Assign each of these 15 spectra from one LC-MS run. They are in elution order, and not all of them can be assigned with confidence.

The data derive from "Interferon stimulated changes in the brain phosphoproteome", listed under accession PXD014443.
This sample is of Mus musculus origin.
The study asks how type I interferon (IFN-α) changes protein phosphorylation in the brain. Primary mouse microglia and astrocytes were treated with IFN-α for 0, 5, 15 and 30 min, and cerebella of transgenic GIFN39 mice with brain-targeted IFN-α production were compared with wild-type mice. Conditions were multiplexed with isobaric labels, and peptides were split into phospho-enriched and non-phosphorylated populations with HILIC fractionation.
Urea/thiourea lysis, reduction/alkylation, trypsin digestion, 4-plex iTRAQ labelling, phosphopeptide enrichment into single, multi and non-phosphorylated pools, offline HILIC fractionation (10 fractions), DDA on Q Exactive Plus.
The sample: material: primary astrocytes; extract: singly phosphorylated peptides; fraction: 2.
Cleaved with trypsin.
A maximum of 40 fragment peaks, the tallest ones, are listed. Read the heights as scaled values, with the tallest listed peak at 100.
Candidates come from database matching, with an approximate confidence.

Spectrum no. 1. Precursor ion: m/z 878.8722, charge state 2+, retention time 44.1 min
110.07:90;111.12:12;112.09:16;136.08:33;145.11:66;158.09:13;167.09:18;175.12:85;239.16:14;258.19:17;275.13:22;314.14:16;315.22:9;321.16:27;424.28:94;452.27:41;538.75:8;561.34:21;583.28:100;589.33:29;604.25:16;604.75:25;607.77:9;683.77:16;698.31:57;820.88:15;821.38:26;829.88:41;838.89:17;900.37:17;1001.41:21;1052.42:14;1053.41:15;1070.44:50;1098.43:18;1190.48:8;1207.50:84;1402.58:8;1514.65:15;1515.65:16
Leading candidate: (itraq4)-IGHHS(ph)TSDDSSAYR, very likely
PTMs: an iTRAQ 4-plex tag on the N-terminus and phosphorylation on S5; Residues the ladder does not order: S7-D8, S10-Y13
Labelled peaks:
m/z 175.12: y(1)
m/z 583.28: y(5)
m/z 698.31: y(6)
m/z 900.37: y(8)
m/z 1001.41: y(9)
m/z 258.19: b(1)
m/z 315.22: b(2)
m/z 452.27: b(3)
m/z 589.33: b(4)
m/z 158.09: y(1)-NH3
m/z 321.16: y(2)-NH3
m/z 1070.44: y(10)-H3PO4
m/z 1207.50: y(11)-H3PO4
m/z 604.25: y(11)-H3PO4++
m/z 538.75: b(9)-H3PO4++
m/z 424.28: a(3)
m/z 561.34: a(4)
m/z 829.88: p-H3PO4++
m/z 275.13: internal HH
m/z 110.07: imm. H
m/z 112.09: imm. R-NH3
m/z 136.08: imm. Y
m/z 145.11: tag ion

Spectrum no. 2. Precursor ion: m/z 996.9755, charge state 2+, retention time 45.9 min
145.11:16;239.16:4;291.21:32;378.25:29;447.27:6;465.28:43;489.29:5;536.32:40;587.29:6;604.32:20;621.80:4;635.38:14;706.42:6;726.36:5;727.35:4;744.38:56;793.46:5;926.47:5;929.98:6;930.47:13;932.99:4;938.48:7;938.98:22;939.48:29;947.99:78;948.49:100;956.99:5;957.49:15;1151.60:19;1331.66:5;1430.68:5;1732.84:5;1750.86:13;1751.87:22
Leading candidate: (itraq4)-TSRDAS(ph)PSSSSAVASSK(itraq4), near certain
PTMs: an iTRAQ 4-plex tag on the N-terminus, phosphorylation on S6 and an iTRAQ 4-plex tag on K17; Residues the ladder does not order: T1-R3, A5-S6, P7-S10
Labelled peaks:
m/z 291.21: y(1)
m/z 378.25: y(2)
m/z 465.28: y(3)
m/z 536.32: y(4)
m/z 635.38: y(5)
m/z 706.42: y(6)
m/z 793.46: y(7)
m/z 1151.60: y(11)
m/z 489.29: b(3)
m/z 604.32: b(4)
m/z 447.27: y(3)-H2O
m/z 587.29: b(4)-NH3
m/z 744.38: b(6)-H3PO4
m/z 1430.68: b(14)-H3PO4
m/z 947.99: p-H3PO4++
m/z 145.11: tag ion
m/z 948.49: p-H3PO4++ isotope

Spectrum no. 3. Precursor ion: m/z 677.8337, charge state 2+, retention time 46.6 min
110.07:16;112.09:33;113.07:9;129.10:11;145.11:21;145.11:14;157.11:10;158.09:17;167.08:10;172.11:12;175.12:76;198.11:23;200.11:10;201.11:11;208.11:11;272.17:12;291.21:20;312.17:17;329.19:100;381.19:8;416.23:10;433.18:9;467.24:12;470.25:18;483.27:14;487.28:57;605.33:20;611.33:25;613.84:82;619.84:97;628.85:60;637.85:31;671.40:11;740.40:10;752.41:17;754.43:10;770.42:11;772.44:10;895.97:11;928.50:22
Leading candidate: (itraq4)-RADALTSS(ph)PGR, likely / (itraq4)-RADALTS(ph)SPGR, long shot
Labelled peaks for the leading candidate:
m/z 175.12: y(1)
m/z 329.19: y(3)
m/z 487.28: b(3)
m/z 671.40: b(5)
m/z 772.44: b(6)
m/z 157.11: y(1)-H2O
m/z 158.09: y(1)-NH3
m/z 312.17: y(3)-NH3
m/z 770.42: y(8)-H3PO4
m/z 470.25: b(3)-NH3
m/z 754.43: b(6)-H2O
m/z 928.50: b(8)-H3PO4
m/z 628.85: p-H3PO4++
m/z 112.09: imm. R-NH3
m/z 145.11: tag ion

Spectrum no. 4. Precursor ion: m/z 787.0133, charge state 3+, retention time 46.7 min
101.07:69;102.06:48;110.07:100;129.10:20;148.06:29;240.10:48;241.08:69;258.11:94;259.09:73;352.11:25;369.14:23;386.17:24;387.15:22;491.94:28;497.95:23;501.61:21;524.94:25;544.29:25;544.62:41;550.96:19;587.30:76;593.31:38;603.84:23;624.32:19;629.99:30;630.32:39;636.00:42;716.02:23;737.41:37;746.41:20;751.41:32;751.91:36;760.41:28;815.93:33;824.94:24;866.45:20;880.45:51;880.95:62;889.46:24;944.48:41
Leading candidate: (itraq4)-S(ph)QVVRS(ph)RTPSASHEEQQE, long shot / (itraq4)-S(ph)QVVRSRT(ph)PSASHEEQQE, long shot / (itraq4)-S(ph)QVVRSRTPSAS(ph)HEEQQE, long shot / (itraq4)-SQVVRSRT(ph)PSAS(ph)HEEQQE, long shot
Labelled peaks for the leading candidate:
m/z 148.06: y(1)
m/z 258.11: y(2)-H2O
m/z 259.09: y(2)-NH3
m/z 386.17: y(3)-H2O
m/z 387.15: y(3)-NH3
m/z 101.07: imm. Q
m/z 102.06: imm. E
m/z 110.07: imm. H

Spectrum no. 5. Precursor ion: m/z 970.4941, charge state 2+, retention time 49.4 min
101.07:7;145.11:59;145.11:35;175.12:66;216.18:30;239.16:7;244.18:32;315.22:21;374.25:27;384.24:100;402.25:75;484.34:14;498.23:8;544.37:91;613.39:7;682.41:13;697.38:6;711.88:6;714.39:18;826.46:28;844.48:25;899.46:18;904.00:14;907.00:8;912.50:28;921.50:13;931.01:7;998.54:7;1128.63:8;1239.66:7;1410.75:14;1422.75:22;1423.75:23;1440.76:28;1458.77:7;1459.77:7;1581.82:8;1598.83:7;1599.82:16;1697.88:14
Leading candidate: (itraq4)-VASPSQGQVGSSS(ph)PK(itraq4)R, very likely
PTMs: an iTRAQ 4-plex tag on the N-terminus, phosphorylation on S13 and an iTRAQ 4-plex tag on K15; Residues the ladder does not order: P4-Q6, G7-V9, G10-S13, P14-K15
Labelled peaks:
m/z 175.12: y(1)
m/z 544.37: y(3)
m/z 244.18: b(1)
m/z 315.22: b(2)
m/z 402.25: b(3)
m/z 714.39: b(6)
m/z 998.54: b(9)
m/z 613.39: y(4)-H3PO4
m/z 844.48: y(7)-H3PO4
m/z 1128.63: y(10)-H3PO4
m/z 1440.76: y(13)-H3PO4
m/z 1598.83: y(15)-H3PO4
m/z 384.24: b(3)-H2O
m/z 216.18: a(1)
m/z 374.25: a(3)
m/z 921.50: p-H3PO4++
m/z 498.23: internal PSQGQ
m/z 101.07: imm. Q
m/z 145.11: tag ion

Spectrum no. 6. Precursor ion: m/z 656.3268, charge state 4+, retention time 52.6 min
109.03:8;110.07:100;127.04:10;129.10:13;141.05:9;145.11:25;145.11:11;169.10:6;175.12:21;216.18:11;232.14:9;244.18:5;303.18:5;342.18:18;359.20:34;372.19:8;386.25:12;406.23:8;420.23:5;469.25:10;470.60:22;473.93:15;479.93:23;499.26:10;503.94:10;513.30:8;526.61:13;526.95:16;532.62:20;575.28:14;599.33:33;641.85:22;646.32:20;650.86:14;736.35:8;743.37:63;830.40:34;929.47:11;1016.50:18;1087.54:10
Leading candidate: (itraq4)-VAASGS(ph)PGK(itraq4)SSTHASVSPASEPSR, very likely / (itraq4)-VAAS(ph)GSPGK(itraq4)SSTHASVSPASEPSR, long shot
PTMs: an iTRAQ 4-plex tag on the N-terminus, phosphorylation on S6 and an iTRAQ 4-plex tag on K9; Residues the ladder does not order: S4-H13, S20-E21, P22-S23
Labelled peaks for the leading candidate:
m/z 175.12: y(1)
m/z 359.20: y(3)
m/z 575.28: y(5)
m/z 646.32: y(6)
m/z 743.37: y(7)
m/z 372.19: y(7)++
m/z 830.40: y(8)
m/z 929.47: y(9)
m/z 1016.50: y(10)
m/z 1087.54: y(11)
m/z 244.18: b(1)
m/z 386.25: b(3)
m/z 342.18: y(3)-NH3
m/z 599.33: b(6)-H3PO4
m/z 513.30: b(9)-H3PO4++
m/z 650.86: b(12)-H3PO4++
m/z 216.18: a(1)
m/z 169.10: internal PA
m/z 110.07: imm. H
m/z 145.11: tag ion

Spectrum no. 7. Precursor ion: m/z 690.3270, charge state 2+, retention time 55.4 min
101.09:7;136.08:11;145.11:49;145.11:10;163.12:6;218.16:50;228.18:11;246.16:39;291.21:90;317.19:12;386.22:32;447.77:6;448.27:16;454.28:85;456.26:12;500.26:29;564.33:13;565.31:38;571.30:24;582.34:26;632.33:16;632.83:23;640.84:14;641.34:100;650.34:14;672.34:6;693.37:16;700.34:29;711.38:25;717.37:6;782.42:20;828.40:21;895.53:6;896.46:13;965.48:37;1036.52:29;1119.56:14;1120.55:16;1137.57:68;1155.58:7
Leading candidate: (itraq4)-TAS(ph)NAEQYK(itraq4), near certain
PTMs: an iTRAQ 4-plex tag on the N-terminus, phosphorylation on S3 and an iTRAQ 4-plex tag on K9; Residues the ladder does not order: none
Labelled peaks:
m/z 291.21: y(1)
m/z 454.28: y(2)
m/z 582.34: y(3)
m/z 711.38: y(4)
m/z 782.42: y(5)
m/z 896.46: y(6)
m/z 246.16: b(1)
m/z 317.19: b(2)
m/z 564.33: y(3)-H2O
m/z 565.31: y(3)-NH3
m/z 693.37: y(4)-H2O
m/z 965.48: y(7)-H3PO4
m/z 1036.52: y(8)-H3PO4
m/z 386.22: b(3)-H3PO4
m/z 500.26: b(4)-H3PO4
m/z 571.30: b(5)-H3PO4
m/z 700.34: b(6)-H3PO4
m/z 828.40: b(7)-H3PO4
m/z 218.16: a(1)
m/z 641.34: p-H3PO4++
m/z 136.08: imm. Y
m/z 145.11: tag ion

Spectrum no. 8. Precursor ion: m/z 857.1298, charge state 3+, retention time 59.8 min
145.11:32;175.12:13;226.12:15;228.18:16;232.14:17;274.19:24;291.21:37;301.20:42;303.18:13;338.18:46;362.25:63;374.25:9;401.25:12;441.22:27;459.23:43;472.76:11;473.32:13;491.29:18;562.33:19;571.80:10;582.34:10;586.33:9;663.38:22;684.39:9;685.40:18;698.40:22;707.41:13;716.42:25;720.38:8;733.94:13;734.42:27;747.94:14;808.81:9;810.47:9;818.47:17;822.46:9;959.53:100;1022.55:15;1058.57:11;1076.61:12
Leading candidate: (itraq4)-SASS(ph)PK(itraq4)PDTK(itraq4)VPQATAEAK(itraq4), very likely / (itraq4)-SAS(ph)SPK(itraq4)PDTK(itraq4)VPQATAEAK(itraq4), long shot
PTMs: an iTRAQ 4-plex tag on the N-terminus, phosphorylation on S4, an iTRAQ 4-plex tag on K6, an iTRAQ 4-plex tag on K10 and an iTRAQ 4-plex tag on K19; Residues the ladder does not order: S3-K6, P7-D8, T9-V11, P12-Q13
Labelled peaks for the leading candidate:
m/z 291.21: y(1)
m/z 362.25: y(2)
m/z 491.29: y(3)
m/z 562.33: y(4)
m/z 663.38: y(5)
m/z 734.42: y(6)
m/z 959.53: y(8)
m/z 716.42: y(11)++
m/z 822.46: y(13)++
m/z 232.14: b(1)
m/z 303.18: b(2)
m/z 274.19: y(1)-NH3
m/z 459.23: b(4)-H3PO4
m/z 707.41: b(10)-H3PO4++
m/z 226.12: internal PQ
m/z 374.25: internal TK(itraq4)
m/z 473.32: internal TK(itraq4)V
m/z 582.34: internal PK(itraq4)PD
m/z 586.33: internal K(itraq4)PDT
m/z 685.40: internal PDTK(itraq4)V
m/z 145.11: tag ion

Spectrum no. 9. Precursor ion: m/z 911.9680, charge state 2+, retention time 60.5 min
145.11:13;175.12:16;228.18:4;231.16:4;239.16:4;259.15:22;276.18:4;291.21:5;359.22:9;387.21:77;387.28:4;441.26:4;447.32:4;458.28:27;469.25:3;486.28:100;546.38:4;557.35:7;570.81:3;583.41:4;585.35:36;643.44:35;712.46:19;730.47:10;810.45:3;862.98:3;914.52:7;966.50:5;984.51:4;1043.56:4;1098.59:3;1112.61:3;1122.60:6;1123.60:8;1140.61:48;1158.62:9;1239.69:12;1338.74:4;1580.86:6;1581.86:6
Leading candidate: (itraq4)-NQVVPESDS(ph)PVK(itraq4)R, very likely / (itraq4)-NQVVPES(ph)DSPVK(itraq4)R, long shot
PTMs: an iTRAQ 4-plex tag on the N-terminus, phosphorylation on S9 and an iTRAQ 4-plex tag on K12; Residues the ladder does not order: P5-S9
Labelled peaks for the leading candidate:
m/z 175.12: y(1)
m/z 447.32: y(2)
m/z 546.38: y(3)
m/z 643.44: y(4)
m/z 259.15: b(1)
m/z 387.21: b(2)
m/z 486.28: b(3)
m/z 585.35: b(4)
m/z 712.46: y(5)-H3PO4
m/z 914.52: y(7)-H3PO4
m/z 1043.56: y(8)-H3PO4
m/z 1140.61: y(9)-H3PO4
m/z 570.81: y(9)-H3PO4++
m/z 1239.69: y(10)-H3PO4
m/z 1338.74: y(11)-H3PO4
m/z 469.25: b(3)-NH3
m/z 231.16: a(1)
m/z 359.22: a(2)
m/z 458.28: a(3)
m/z 557.35: a(4)
m/z 862.98: p-H3PO4++
m/z 145.11: tag ion

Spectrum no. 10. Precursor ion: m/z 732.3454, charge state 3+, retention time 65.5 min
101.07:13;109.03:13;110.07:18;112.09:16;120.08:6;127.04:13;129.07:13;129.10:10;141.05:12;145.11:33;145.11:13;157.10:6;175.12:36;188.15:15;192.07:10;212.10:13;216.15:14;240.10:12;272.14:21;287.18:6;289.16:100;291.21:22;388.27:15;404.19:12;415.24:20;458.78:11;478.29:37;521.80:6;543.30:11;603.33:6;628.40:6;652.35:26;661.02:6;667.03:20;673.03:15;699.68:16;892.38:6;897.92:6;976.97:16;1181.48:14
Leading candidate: (itraq4)-AAQQTK(itraq4)GS(ph)YMEVEDNR, very likely
PTMs: an iTRAQ 4-plex tag on the N-terminus, an iTRAQ 4-plex tag on K6 and phosphorylation on S8; Residues the ladder does not order: T5-K6, G7-Y9, M10-E13
Labelled peaks:
m/z 175.12: y(1)
m/z 289.16: y(2)
m/z 404.19: y(3)
m/z 892.38: y(7)
m/z 216.15: b(1)
m/z 287.18: b(2)
m/z 415.24: b(3)
m/z 543.30: b(4)
m/z 458.78: b(6)++
m/z 272.14: y(2)-NH3
m/z 521.80: b(8)-H3PO4++
m/z 603.33: b(9)-H3PO4++
m/z 188.15: a(1)
m/z 699.68: p-H3PO4+++
m/z 101.07: imm. Q
m/z 112.09: imm. R-NH3
m/z 145.11: tag ion

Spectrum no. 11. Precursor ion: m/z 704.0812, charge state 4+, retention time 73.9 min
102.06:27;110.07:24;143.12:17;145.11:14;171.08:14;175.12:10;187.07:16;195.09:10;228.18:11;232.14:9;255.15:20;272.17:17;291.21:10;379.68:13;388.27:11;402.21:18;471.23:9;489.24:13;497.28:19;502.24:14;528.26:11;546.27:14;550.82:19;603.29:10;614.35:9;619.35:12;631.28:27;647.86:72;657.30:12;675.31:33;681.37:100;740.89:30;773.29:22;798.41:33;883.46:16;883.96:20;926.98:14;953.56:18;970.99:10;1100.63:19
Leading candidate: (itraq4)-STS(ph)SGETSSGLDADGHFK(itraq4)PSPQPR, toss-up / (itraq4)-ST(ph)SSGETSSGLDADGHFK(itraq4)PSPQPR, long shot / (itraq4)-STSS(ph)GETSSGLDADGHFK(itraq4)PSPQPR, long shot
Labelled peaks for the leading candidate:
m/z 175.12: y(1)
m/z 272.17: y(2)
m/z 497.28: y(4)
m/z 681.37: y(6)
m/z 953.56: y(7)
m/z 1100.63: y(8)
m/z 550.82: y(8)++
m/z 619.35: y(9)++
m/z 647.86: y(10)++
m/z 740.89: y(12)++
m/z 798.41: y(13)++
m/z 883.46: y(15)++
m/z 926.98: y(16)++
m/z 232.14: b(1)
m/z 773.29: b(6)
m/z 255.15: y(2)-NH3
m/z 402.21: b(3)-H3PO4
m/z 489.24: b(4)-H3PO4
m/z 546.27: b(5)-H3PO4
m/z 675.31: b(6)-H3PO4
m/z 187.07: internal GE
m/z 195.09: internal GH
m/z 614.35: internal GHFK(itraq4)
m/z 102.06: imm. E
m/z 110.07: imm. H
m/z 145.11: tag ion
m/z 883.96: y(15)++ isotope

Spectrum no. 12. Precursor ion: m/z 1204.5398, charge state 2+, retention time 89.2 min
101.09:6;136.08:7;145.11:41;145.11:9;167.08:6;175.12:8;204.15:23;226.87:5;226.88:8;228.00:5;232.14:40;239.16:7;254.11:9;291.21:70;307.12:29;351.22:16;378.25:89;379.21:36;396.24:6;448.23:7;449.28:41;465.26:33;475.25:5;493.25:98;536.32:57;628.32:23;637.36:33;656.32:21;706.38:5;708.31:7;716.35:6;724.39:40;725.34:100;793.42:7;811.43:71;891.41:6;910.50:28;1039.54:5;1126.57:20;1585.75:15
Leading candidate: (itraq4)-SFNYS(ph)PSSSTSEVSSTSASK(itraq4), near certain
PTMs: an iTRAQ 4-plex tag on the N-terminus, phosphorylation on S5 and an iTRAQ 4-plex tag on K20; Residues the ladder does not order: P6-T10
Labelled peaks:
m/z 291.21: y(1)
m/z 378.25: y(2)
m/z 449.28: y(3)
m/z 536.32: y(4)
m/z 637.36: y(5)
m/z 724.39: y(6)
m/z 811.43: y(7)
m/z 910.50: y(8)
m/z 1039.54: y(9)
m/z 1126.57: y(10)
m/z 1585.75: y(15)
m/z 232.14: b(1)
m/z 379.21: b(2)
m/z 493.25: b(3)
m/z 656.32: b(4)
m/z 706.38: y(6)-H2O
m/z 793.42: y(7)-H2O
m/z 475.25: b(3)-H2O
m/z 725.34: b(5)-H3PO4
m/z 204.15: a(1)
m/z 351.22: a(2)
m/z 465.26: a(3)
m/z 628.32: a(4)
m/z 136.08: imm. Y
m/z 145.11: tag ion

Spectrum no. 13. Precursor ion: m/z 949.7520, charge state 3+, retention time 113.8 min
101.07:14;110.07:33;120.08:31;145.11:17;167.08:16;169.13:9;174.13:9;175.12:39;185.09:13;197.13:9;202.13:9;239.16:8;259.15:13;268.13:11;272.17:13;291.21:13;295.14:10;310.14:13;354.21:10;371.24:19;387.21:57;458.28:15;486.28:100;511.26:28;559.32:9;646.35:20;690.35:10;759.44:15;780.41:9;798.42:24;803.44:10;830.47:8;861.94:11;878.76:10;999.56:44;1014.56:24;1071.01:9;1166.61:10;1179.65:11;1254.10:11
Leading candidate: (itraq4)-GPPDFS(ph)SDEEREPT(ph)PVLGSGASVGR, toss-up / (itraq4)-GPPDFSS(ph)DEEREPT(ph)PVLGSGASVGR, long shot
Labelled peaks for the leading candidate:
m/z 175.12: y(1)
m/z 690.35: y(8)
m/z 803.44: y(9)
m/z 999.56: y(11)
m/z 202.13: b(1)
m/z 511.26: b(4)
m/z 1179.65: y(13)-H3PO4
m/z 861.94: y(17)-H3PO4++
m/z 174.13: a(1)
m/z 310.14: internal PPD
m/z 120.08: imm. F
m/z 145.11: tag ion

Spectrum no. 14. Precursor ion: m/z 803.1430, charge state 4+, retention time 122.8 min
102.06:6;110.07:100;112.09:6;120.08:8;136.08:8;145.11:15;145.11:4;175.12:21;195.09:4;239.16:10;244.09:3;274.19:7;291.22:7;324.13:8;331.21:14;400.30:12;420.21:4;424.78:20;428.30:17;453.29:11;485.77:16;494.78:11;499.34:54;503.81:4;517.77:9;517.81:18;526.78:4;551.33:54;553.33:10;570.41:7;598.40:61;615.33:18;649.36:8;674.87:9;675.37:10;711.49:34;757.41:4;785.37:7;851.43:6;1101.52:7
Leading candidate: (itraq4)-LGIAVIHGEAQDAESDLVDGRHS(ph)PPM(ox)VR, likely / (itraq4)-LGIAVIHGEAQDAES(ph)DLVDGRHSPPM(ox)VR, long shot
Labelled peaks for the leading candidate:
m/z 175.12: y(1)
m/z 274.19: y(2)
m/z 615.33: y(5)
m/z 428.30: b(3)
m/z 499.34: b(4)
m/z 598.40: b(5)
m/z 711.49: b(6)
m/z 424.78: b(7)++
m/z 453.29: b(8)++
m/z 517.81: b(9)++
m/z 553.33: b(10)++
m/z 674.87: b(12)++
m/z 551.33: y(5)-CH4SO
m/z 517.77: y(9)-H3PO4++
m/z 400.30: a(3)
m/z 570.41: a(5)
m/z 195.09: internal HG
m/z 244.09: internal QD
m/z 324.13: internal HGE
m/z 102.06: imm. E
m/z 110.07: imm. H
m/z 112.09: imm. R-NH3
m/z 145.11: tag ion
m/z 675.37: b(12)++ isotope

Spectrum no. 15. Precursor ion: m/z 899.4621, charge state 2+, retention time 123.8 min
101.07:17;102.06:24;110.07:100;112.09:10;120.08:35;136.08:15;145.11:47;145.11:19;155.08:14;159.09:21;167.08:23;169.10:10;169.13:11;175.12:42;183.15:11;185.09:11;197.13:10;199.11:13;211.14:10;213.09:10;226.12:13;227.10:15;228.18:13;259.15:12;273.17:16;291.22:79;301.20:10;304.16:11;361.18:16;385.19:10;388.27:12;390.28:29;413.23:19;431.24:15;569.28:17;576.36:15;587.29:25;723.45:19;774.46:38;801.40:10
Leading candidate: (itraq4)-QGTSS(ph)PELPTWVK(itraq4), toss-up / (itraq4)-QGTS(ph)SPELPTWVK(itraq4), toss-up
Labelled peaks for the leading candidate:
m/z 291.22: y(1)
m/z 390.28: y(2)
m/z 576.36: y(3)
m/z 774.46: y(5)
m/z 273.17: b(1)
m/z 431.24: b(3)
m/z 413.23: b(3)-H2O
m/z 587.29: b(5)-H3PO4
m/z 385.19: internal PTW
m/z 101.07: imm. Q
m/z 102.06: imm. E
m/z 159.09: imm. W
m/z 145.11: tag ion